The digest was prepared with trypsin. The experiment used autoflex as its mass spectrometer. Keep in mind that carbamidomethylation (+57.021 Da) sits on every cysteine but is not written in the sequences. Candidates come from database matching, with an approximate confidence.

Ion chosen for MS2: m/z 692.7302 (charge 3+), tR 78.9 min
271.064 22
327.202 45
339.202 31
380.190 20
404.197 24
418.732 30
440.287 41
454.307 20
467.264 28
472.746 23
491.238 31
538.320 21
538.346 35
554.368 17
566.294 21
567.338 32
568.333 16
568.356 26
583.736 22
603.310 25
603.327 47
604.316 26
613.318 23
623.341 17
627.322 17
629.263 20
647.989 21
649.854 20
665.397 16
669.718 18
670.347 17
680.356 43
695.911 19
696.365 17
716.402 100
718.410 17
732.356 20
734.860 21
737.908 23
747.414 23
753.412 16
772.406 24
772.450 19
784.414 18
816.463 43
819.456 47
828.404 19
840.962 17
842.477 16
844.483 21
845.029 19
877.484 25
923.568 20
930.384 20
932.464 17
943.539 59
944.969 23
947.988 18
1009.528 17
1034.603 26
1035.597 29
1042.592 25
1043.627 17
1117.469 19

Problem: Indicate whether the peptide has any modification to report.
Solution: No modification to report.

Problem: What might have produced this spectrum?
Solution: VVQLQPLQQVNLILSNNR (almost certain, 99%)

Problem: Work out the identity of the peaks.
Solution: 327.202 b3 | 339.202 int. LQP | 440.287 b4 | 467.264 int. QLQP | 568.356 b5 | 603.327 y5 | 649.854 y11 2+ | 665.397 b6 | 716.402 y6 | 943.539 y8 | 1034.603 b9 | 1042.592 y9

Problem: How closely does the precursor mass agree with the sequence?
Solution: The theoretical m/z is 692.7357, which gives an error of -7.9 ppm.

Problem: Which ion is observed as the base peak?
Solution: m/z 716.402 is assigned as y6, that is, the last 6 residues (ILSNNR), charge 1+.

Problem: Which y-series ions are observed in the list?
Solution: y5, y6, y8, y9 and y11.